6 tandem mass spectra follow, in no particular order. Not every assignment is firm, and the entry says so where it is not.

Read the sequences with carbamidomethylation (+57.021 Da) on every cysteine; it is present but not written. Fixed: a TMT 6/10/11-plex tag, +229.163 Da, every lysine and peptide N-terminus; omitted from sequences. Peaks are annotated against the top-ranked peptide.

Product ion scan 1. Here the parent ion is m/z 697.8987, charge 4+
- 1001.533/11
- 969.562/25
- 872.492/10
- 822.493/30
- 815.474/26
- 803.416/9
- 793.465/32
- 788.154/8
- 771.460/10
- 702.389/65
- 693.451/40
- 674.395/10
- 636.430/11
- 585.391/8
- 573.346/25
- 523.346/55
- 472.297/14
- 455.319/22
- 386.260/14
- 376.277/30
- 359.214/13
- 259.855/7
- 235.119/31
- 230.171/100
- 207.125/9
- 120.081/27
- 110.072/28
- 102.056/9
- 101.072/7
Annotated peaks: y1 (376.277); y2 (523.346); y3 (636.430); y4 (693.451); y5 (822.493); y6 (969.562); b1 (359.214); b2 (472.297); b3 (573.346); b4 (702.389); b5 (815.474); b6 (872.492); b7 (1001.533); b10^2 (793.465); a4 (674.395); internal-PH-CO (207.125); internal-PH (235.119); internal-KP (455.319); internal-QVK (585.391); immonium Q (101.072); immonium E (102.056); immonium H (110.072); immonium F (120.081); cleaved tag (230.171)
Candidate sequences:
#1 ELTELGEQVKPHFEGIFK, probability 0.99
Backbone bonds with an ion: 14 of 17
Observed mass: 2787.566 Da
Residues the ladder does not order: Q8-K10, P11-H12

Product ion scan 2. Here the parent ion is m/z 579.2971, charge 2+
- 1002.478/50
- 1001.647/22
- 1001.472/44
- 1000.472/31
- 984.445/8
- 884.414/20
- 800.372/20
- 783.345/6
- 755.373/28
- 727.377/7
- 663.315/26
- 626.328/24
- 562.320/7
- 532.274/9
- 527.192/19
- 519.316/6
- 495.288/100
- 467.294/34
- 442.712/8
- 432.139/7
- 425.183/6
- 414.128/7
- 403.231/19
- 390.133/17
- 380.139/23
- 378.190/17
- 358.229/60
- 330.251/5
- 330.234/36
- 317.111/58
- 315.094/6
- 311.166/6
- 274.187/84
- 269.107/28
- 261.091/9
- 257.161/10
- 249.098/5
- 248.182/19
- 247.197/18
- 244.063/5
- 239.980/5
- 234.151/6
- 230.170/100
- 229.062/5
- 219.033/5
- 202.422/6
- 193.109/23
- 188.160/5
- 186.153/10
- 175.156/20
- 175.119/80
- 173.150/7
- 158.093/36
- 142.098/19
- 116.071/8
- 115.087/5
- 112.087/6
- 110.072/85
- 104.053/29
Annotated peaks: y1 (175.119); y2 (274.187); y3 (403.231); y4 (532.274); y5 (663.315); y6 (800.372); b1 (358.229); b2 (495.288); b3 (626.328); b4 (755.373); b4^2 (378.190); b5 (884.414); b5^2 (442.712); y1-NH3 (158.093); y2-NH3 (257.161); y6-NH3 (783.345); a1 (330.234); a2 (467.294); a4 (727.377); internal-ME (261.091); internal-HM (269.107); internal-MEE (390.133); internal-HMEE (527.192); immonium M (104.053); immonium H (110.072); immonium R-NH3 (112.087); cleaved tag (230.170)
Candidate sequences:
#1 QHMEEVR, probability 0.99
Backbone bonds with an ion: 6 of 6
Observed mass: 1156.580 Da
Residues the ladder does not order: none

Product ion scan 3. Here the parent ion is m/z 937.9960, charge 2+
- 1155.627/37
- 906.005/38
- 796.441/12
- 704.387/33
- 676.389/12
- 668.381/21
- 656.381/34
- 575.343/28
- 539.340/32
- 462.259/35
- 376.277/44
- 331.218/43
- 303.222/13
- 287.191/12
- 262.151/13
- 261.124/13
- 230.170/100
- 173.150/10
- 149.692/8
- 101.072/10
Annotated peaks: y1 (376.277); y2 (539.340); y3 (668.381); y4 (796.441); b1 (331.218); b2 (462.259); b3 (575.343); b4 (704.387); a1 (303.222); a4 (676.389); immonium Q (101.072); cleaved tag (230.170)
Candidate sequences:
#1 TMLEP[Oxidation]YVQEYK, probability 0.80
#2 TM[Oxidation]LEPYVQEYK, probability 0.20
Observed mass: 1873.977 Da

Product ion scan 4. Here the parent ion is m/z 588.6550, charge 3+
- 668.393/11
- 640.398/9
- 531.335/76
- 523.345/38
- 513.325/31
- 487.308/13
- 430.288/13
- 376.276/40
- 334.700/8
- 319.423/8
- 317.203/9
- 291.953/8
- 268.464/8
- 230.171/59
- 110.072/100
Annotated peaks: y1 (376.276); y2 (523.345); b1 (317.203); b2 (430.288); b3 (531.335); b4 (668.393); b4^2 (334.700); b3-H2O (513.325); a4 (640.398); immonium H (110.072); cleaved tag (230.171)
Candidate sequences:
#1 SLTHLDDTEFK, probability 0.99
Backbone bonds with an ion: 6 of 10
Observed mass: 1762.943 Da
Residues the ladder does not order: L5-E9

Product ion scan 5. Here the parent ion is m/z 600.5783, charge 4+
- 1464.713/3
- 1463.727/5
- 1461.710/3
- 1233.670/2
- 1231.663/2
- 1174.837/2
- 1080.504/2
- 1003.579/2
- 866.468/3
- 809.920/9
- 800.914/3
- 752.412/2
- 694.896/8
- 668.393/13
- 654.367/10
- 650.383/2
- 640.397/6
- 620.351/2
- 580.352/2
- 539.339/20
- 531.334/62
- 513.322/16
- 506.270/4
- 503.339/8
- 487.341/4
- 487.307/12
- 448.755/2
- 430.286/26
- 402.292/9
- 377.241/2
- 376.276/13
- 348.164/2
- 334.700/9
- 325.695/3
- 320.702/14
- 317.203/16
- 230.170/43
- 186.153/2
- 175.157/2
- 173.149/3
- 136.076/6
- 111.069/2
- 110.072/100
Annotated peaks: y1 (376.276); y2 (539.339); y3 (654.367); y7^2 (694.896); y8^2 (752.412); y9^2 (809.920); y10^2 (866.468); b1 (317.203); b2 (430.286); b3 (531.334); b4 (668.393); b4^2 (334.700); b6^2 (448.755); b7^2 (506.270); y9-H2O^2 (800.914); b3-H2O (513.322); b4-H2O (650.383); b4-H2O^2 (325.695); a2 (402.292); a3 (503.339); a4 (640.397); immonium H (110.072); immonium Y (136.076); cleaved tag (230.170)
Candidate sequences:
#1 SLTHLDDTEFKDYK, probability 0.99
Backbone bonds with an ion: 10 of 13
Observed mass: 2398.284 Da
Residues the ladder does not order: T8-K11

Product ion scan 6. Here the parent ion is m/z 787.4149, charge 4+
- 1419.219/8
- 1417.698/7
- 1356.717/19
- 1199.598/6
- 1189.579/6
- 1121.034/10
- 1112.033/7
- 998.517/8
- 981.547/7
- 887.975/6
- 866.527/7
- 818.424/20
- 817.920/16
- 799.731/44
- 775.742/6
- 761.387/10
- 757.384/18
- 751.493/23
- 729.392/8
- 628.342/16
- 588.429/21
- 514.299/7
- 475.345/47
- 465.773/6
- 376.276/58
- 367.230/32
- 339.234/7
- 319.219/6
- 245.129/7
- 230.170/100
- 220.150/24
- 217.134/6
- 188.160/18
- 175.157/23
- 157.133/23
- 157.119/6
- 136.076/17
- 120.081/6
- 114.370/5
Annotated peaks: y1 (376.276); y2 (475.345); y3 (588.429); y4 (751.493); y5 (866.527); y6 (981.547); y9 (1356.717); b1 (367.230); b2 (514.299); b3 (628.342); b4 (757.384); b15-H2O^2 (1189.579); a1 (339.234); a4 (729.392); internal-PF-CO (217.134); internal-PF (245.129); immonium F (120.081); immonium Y (136.076); cleaved tag (230.170)
Candidate sequences:
#1 HFNEYRDELKPFMDDYLVK, probability 0.99
Backbone bonds with an ion: 11 of 18
Observed mass: 3145.630 Da
Residues the ladder does not order: Y5-K10, P11-M13

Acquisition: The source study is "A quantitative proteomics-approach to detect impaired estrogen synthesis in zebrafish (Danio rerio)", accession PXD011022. The sample was sourced from Danio rerio. Zebrafish were exposed for 21 days to the aromatase inhibitor fadrozole at 0, 0.1, 1 and 10 µg/L in a fish short-term reproduction assay to link aromatase inhibition with reproductive effects. Liver and gonad proteomes of each sex were quantified by TMT-6plex, with the dose groups and replicates pooled into one multiplexed run per tissue. Tissue homogenized in urea/thiourea/CHAPS/TEAB; TCEP reduction, iodoacetamide alkylation, overnight trypsin digestion; TMT-6plex labelling and pooling; nanoLC gradient 5–95% acetonitrile, data-dependent acquisition on Q Exactive. The protein sample was treated with trypsin for digestion. Instrument = Q Exactive.